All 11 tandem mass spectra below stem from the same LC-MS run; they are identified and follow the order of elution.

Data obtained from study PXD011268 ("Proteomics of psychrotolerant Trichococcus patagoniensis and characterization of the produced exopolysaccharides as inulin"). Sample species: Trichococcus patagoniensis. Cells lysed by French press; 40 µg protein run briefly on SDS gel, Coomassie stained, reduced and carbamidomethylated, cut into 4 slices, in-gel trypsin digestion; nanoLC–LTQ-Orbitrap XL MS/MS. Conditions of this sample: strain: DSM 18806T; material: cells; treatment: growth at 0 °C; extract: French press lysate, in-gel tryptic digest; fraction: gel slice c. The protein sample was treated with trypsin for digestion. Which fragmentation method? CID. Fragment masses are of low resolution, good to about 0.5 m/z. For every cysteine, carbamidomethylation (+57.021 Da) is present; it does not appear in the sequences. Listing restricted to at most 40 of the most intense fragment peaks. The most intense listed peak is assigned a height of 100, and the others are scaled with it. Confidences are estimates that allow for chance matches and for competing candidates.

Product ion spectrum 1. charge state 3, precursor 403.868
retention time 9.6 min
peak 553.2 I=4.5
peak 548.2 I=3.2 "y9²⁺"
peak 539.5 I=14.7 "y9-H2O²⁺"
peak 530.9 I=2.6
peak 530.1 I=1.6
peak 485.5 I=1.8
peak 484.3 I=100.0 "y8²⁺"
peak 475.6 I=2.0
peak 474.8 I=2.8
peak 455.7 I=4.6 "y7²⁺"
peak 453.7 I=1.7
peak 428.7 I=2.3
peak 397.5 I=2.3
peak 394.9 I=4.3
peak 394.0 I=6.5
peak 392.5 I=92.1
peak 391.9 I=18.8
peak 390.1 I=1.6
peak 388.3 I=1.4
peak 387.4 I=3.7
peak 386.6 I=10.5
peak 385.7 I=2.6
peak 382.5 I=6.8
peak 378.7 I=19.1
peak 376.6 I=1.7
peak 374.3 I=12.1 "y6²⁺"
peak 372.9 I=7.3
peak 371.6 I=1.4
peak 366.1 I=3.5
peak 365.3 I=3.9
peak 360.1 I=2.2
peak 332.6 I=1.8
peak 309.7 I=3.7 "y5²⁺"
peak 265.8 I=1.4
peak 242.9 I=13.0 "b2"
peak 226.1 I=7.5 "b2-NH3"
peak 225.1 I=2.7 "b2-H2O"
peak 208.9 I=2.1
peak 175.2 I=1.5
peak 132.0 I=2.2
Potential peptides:
1. NQGYEEVSKR: very strong, 99%
Share of listed intensity explained: 43%; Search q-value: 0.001; Neutral mass: 1208.582 Da

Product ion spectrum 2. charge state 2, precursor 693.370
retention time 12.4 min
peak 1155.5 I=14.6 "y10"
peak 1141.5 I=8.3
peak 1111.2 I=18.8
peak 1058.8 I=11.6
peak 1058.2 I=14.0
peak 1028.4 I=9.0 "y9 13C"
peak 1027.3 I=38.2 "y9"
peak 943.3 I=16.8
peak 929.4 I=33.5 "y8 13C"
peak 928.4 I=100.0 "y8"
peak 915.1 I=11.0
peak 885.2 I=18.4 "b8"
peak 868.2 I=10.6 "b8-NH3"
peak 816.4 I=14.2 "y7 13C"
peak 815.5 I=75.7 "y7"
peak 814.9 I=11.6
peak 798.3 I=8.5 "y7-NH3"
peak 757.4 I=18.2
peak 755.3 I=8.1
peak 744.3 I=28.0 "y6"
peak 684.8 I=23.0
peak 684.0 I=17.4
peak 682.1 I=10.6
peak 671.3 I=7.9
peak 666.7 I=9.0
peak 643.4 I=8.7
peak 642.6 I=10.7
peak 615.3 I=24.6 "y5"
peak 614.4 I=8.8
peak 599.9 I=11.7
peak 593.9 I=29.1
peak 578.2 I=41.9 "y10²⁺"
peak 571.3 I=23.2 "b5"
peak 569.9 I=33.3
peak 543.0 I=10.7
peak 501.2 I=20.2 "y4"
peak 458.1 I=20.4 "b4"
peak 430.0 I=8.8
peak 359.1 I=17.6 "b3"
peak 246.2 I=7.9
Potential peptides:
1. TEQVIAENPEKK: very strong, 99%
Share of listed intensity explained: 61%; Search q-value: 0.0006; Neutral mass: 1384.725 Da

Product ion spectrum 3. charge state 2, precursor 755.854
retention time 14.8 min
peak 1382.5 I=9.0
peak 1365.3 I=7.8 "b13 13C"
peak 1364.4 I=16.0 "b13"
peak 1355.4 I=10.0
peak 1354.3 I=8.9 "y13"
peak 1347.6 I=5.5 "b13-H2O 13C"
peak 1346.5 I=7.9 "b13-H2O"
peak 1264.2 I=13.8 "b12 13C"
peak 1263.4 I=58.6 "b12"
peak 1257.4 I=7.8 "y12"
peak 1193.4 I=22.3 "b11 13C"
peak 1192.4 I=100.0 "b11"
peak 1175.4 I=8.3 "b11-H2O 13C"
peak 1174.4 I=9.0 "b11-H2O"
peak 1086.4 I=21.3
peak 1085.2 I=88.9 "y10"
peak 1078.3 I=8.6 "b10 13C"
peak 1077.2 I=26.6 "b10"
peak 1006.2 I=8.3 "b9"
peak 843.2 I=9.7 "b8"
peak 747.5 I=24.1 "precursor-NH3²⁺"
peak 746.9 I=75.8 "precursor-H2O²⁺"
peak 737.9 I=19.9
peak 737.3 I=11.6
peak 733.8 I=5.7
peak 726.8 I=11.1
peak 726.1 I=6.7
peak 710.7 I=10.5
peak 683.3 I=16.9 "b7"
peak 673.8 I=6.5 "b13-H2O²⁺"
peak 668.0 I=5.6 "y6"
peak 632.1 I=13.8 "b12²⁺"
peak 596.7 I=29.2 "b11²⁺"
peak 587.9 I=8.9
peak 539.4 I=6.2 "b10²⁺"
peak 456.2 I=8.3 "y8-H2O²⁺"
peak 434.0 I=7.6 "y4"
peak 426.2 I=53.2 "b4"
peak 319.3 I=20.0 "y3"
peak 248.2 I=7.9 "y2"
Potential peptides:
1. RPGDVGTCYADATK: very strong, 99%
Share of listed intensity explained: 86%; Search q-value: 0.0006; Neutral mass: 1509.693 Da

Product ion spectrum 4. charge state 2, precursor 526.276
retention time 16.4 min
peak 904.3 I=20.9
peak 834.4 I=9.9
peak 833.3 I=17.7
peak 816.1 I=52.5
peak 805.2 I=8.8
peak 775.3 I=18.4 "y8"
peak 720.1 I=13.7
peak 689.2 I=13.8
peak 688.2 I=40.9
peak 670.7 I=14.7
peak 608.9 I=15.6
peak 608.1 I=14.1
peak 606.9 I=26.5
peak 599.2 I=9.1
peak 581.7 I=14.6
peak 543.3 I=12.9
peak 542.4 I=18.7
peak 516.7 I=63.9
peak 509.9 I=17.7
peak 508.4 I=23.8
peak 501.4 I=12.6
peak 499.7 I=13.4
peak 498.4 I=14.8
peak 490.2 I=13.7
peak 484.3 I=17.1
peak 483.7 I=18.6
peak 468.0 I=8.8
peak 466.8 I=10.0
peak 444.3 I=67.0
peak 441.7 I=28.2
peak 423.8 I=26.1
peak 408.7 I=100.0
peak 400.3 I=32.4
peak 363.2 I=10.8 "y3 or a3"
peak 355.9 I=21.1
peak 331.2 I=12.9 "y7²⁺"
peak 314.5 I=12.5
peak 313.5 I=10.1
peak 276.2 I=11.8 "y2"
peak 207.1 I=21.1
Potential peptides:
1. YLNGGAISEK: strong, 90%
Share of listed intensity explained: 6%; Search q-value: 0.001; Neutral mass: 1050.537 Da

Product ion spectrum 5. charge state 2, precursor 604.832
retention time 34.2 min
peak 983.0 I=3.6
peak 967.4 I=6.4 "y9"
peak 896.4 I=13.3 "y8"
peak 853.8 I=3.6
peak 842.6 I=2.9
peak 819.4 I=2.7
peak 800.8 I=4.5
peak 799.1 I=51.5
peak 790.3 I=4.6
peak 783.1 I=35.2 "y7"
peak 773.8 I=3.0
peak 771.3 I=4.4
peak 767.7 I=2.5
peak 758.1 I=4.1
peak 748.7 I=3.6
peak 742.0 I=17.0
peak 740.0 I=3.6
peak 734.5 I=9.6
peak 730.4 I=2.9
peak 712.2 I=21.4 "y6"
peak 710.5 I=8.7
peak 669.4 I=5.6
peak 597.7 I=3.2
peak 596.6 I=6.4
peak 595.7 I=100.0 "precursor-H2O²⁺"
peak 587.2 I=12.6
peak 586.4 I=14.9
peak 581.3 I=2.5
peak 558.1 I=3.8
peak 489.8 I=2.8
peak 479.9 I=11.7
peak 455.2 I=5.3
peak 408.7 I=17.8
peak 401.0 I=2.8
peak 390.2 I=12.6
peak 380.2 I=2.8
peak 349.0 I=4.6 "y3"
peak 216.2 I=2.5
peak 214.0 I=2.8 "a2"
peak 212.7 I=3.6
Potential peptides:
1. QLALADFTTTK: very strong, 99%
Share of listed intensity explained: 43%; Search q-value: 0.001; Neutral mass: 1207.649 Da

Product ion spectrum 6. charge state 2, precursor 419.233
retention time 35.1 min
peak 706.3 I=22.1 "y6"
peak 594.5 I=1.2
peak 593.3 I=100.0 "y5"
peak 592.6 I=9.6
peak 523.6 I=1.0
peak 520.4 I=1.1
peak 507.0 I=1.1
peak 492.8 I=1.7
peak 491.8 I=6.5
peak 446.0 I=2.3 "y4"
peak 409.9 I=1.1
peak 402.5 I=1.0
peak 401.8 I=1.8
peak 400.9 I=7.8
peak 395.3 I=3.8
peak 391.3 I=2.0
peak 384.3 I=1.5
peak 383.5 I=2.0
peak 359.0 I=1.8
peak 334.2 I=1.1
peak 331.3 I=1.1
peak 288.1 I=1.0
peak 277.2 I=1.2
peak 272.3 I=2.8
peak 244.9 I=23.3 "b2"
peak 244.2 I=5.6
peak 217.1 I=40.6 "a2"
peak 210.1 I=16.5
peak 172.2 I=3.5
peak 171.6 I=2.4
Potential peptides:
1. MIFDLAK: strong, 95%
Share of listed intensity explained: 70%; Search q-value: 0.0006; Neutral mass: 836.451 Da

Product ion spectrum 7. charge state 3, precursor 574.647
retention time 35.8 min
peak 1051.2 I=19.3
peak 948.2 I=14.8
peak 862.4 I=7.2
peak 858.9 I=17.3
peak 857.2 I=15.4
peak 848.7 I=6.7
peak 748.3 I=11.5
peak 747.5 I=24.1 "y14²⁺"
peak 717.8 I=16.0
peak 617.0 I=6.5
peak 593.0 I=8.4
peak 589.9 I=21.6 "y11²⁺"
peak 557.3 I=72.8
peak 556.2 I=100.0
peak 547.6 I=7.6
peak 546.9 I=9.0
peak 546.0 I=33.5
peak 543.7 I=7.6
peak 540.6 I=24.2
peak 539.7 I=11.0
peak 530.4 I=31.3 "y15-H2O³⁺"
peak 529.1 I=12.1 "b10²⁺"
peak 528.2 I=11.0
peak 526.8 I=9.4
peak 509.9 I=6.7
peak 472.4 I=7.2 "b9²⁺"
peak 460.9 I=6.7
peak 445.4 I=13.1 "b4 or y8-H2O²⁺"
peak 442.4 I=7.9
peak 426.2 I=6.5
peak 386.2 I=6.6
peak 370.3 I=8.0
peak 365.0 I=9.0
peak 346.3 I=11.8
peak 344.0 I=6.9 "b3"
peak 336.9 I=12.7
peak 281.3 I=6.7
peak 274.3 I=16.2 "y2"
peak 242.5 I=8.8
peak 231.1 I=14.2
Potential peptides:
1. DIDTVITGQITGHPVR: strong, 90%
Share of listed intensity explained: 20%; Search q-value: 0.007; Neutral mass: 1720.919 Da

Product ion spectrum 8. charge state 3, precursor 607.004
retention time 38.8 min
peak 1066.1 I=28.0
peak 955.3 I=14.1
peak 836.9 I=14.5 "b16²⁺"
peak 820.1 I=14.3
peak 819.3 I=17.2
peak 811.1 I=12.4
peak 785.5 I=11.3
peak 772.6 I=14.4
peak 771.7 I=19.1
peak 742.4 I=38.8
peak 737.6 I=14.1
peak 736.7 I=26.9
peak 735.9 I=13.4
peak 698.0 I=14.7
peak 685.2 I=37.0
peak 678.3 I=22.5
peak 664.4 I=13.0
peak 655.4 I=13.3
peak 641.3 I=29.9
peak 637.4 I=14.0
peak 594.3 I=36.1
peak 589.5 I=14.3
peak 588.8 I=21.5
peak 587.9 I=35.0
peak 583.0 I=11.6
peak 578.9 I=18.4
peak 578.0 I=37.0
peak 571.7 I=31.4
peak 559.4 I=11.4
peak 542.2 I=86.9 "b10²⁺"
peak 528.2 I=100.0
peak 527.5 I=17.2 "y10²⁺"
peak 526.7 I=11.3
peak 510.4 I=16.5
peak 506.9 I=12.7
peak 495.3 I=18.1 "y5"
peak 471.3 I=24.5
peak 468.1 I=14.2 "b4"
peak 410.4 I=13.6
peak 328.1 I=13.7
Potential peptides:
1. KPNQQGLFGIIQGAGYK: strong, 90%
Share of listed intensity explained: 16%; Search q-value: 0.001; Neutral mass: 1817.990 Da

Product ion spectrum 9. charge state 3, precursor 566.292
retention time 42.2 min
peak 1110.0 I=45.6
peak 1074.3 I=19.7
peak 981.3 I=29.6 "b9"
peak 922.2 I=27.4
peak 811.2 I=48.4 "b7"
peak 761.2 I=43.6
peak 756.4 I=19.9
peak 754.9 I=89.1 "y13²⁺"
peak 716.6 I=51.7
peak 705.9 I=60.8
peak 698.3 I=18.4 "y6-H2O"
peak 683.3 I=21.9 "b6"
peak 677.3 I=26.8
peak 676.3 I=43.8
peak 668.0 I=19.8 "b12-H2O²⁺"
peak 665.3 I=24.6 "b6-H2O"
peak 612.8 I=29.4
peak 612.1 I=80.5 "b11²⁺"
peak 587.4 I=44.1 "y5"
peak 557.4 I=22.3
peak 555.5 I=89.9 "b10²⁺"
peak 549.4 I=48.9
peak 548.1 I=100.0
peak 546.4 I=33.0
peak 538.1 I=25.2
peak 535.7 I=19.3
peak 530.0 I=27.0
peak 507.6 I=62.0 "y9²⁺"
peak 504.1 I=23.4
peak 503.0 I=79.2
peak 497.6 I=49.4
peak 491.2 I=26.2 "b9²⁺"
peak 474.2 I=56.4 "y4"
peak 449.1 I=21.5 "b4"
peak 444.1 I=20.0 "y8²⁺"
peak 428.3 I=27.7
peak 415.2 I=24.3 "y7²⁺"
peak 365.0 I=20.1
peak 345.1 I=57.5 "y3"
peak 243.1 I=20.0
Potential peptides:
1. TSPYSFQGLELEGLR: very strong, 99%
Share of listed intensity explained: 46%; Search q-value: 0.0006; Neutral mass: 1695.854 Da

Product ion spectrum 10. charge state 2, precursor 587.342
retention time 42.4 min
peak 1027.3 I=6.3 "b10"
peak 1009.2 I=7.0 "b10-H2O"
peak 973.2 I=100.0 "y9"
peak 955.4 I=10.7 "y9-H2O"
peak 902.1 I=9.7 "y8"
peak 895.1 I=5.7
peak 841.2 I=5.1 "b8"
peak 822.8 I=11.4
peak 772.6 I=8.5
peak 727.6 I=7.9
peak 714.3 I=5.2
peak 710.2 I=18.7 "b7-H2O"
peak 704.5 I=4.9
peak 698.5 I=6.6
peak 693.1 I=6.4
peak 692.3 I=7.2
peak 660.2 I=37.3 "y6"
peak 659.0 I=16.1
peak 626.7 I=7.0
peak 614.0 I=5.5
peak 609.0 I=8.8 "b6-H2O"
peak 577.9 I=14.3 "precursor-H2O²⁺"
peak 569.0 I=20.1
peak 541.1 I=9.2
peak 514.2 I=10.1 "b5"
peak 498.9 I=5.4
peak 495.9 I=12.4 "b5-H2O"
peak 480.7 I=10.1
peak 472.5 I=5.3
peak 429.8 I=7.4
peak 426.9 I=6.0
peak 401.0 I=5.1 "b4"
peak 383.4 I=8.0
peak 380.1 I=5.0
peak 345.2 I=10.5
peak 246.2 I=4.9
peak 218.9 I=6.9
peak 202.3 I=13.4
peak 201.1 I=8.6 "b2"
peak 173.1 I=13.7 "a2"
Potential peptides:
1. SIAELLTLDAK: very strong, 98%
Share of listed intensity explained: 57%; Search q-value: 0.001; Neutral mass: 1172.669 Da

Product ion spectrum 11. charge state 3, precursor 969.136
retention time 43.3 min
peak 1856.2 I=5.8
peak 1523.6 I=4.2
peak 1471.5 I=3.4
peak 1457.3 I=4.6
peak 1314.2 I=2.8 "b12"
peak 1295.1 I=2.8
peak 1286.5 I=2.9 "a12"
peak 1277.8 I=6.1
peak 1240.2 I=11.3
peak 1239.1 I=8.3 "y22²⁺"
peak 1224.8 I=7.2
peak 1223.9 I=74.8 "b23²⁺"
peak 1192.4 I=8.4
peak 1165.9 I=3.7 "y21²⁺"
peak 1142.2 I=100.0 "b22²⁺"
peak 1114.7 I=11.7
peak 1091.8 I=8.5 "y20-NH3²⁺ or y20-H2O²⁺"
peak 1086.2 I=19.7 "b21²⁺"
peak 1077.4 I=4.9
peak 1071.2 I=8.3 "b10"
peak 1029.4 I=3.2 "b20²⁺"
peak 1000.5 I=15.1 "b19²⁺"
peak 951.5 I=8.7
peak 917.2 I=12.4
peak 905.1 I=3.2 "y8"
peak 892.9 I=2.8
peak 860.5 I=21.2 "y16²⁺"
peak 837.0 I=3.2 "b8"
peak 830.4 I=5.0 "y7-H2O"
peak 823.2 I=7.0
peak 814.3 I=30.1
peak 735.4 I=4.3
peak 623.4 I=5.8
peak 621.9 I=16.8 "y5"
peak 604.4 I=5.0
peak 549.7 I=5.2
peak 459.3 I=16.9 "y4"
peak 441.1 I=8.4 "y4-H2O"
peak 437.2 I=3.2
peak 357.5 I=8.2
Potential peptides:
1. AAADVFMMPHDQVGQMAEAGLLYPNTK: strong, 90%
Share of listed intensity explained: 66%; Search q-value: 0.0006; Neutral mass: 2904.386 Da